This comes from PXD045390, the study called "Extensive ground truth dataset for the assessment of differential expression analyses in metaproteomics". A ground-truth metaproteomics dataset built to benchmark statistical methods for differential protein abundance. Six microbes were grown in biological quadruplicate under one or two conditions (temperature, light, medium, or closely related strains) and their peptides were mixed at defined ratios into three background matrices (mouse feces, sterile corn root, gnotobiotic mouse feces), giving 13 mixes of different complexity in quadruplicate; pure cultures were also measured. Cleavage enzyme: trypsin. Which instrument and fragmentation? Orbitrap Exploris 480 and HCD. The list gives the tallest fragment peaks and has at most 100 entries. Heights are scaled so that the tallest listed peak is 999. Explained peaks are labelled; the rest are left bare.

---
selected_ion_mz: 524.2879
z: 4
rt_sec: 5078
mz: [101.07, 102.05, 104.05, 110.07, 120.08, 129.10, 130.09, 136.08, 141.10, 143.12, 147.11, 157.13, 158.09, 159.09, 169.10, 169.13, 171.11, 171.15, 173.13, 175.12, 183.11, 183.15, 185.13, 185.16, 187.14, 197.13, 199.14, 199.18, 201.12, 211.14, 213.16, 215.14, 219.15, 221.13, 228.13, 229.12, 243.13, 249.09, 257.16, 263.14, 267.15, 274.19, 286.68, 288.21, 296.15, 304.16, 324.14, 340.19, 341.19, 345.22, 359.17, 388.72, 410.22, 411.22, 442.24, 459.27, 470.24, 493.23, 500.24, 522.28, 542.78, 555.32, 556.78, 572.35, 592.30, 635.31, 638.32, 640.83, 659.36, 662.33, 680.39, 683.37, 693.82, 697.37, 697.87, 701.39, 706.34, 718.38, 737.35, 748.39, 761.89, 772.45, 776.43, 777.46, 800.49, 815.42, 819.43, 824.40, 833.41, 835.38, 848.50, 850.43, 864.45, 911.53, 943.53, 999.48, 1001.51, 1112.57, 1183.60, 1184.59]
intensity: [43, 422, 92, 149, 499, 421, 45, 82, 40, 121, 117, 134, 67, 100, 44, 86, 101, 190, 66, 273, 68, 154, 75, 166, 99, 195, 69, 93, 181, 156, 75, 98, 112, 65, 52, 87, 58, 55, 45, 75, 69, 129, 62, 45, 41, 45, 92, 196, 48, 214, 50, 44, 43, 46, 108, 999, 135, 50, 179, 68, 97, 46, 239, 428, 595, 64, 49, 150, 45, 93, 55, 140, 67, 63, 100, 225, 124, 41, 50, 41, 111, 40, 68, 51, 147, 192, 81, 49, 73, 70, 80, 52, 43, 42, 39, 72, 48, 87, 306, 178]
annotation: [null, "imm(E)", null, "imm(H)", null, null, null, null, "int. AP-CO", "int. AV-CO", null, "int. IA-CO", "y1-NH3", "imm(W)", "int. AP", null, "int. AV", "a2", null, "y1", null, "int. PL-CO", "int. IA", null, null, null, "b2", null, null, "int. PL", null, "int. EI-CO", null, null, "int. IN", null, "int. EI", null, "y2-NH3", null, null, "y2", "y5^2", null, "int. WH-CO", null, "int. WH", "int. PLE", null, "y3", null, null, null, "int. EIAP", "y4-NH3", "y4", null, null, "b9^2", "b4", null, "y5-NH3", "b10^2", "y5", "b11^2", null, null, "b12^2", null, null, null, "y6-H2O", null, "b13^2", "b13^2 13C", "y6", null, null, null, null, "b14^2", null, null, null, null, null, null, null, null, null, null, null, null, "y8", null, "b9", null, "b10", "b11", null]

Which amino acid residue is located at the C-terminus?
Arginine, i.e. R.

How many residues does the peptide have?
It contains 19 residues.

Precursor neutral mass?
2093.122 Da = 4 × (m/z − 1.00728).

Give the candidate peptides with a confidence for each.
VVWHPGGHEIAPLEINAVR
Confidence in the match: very strong
Alternatives: none close
Probably mixed in: FVNHHISTVLKPLDDLSR (4+, m/z 523.54): y6 718.38, b6 748.39, y7 815.42, y8 943.53